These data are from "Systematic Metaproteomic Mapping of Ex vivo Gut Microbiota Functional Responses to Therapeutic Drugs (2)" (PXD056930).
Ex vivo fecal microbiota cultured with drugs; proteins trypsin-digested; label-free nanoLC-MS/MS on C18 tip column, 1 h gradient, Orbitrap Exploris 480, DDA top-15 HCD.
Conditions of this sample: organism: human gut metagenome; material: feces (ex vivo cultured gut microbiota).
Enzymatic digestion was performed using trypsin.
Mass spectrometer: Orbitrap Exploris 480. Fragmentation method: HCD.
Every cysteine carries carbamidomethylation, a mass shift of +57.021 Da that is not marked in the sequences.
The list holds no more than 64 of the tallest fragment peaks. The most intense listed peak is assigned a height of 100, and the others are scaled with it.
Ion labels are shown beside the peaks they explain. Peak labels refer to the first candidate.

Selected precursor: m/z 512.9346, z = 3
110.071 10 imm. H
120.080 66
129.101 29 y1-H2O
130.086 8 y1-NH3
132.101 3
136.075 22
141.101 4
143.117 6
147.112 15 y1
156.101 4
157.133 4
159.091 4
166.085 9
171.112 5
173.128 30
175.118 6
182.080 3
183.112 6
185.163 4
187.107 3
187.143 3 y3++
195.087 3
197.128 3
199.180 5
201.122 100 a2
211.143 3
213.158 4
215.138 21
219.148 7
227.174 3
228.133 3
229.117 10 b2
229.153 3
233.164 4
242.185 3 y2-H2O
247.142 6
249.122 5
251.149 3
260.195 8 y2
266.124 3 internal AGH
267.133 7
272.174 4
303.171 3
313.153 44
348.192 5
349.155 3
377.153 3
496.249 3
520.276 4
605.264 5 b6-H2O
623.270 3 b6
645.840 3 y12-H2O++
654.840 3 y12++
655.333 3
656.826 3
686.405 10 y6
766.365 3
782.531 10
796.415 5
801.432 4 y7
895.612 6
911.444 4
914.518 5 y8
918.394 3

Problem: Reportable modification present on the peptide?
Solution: Negative.

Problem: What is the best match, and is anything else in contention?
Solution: DIEAGHLDPESLIK
Certainty: confident

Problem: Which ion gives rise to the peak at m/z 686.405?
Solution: m/z 686.405 is labelled y6, which refers to the last 6 residues (PESLIK), charge 1+.